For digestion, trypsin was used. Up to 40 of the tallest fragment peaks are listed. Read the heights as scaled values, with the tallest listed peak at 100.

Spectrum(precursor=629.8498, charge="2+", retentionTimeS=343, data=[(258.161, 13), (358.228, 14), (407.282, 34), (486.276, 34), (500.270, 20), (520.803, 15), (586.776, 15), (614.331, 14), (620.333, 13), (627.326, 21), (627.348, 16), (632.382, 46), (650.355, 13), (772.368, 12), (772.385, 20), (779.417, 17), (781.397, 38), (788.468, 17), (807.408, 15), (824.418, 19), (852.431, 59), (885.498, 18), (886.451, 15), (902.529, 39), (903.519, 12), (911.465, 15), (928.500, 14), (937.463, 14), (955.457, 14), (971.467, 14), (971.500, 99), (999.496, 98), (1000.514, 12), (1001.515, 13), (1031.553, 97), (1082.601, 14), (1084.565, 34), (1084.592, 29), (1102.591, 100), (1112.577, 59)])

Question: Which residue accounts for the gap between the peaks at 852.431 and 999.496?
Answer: A difference of 147.065 is observed; it matches phenylalanine (F), residue mass 147.068.

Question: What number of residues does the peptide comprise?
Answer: Peptide length = 11 residues.

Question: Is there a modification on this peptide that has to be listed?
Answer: Yes, it has carbamidomethylation on the N-terminus.

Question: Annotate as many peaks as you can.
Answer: {"632.382": "y6", "788.468": "y7 +R", "902.529": "y8 +N", "1031.553": "y9 +E", "1102.591": "y10 +A", "627.326": "b5", "781.397": "b7 +PG", "852.431": "b8 +A", "999.496": "b9 +F", "1112.577": "b10 +I", "885.498": "y8-17", "1084.592": "y10-18", "971.500": "a9"}

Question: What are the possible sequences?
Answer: [Carbamidomethyl]-VAENRPGAFIK
Confidence: good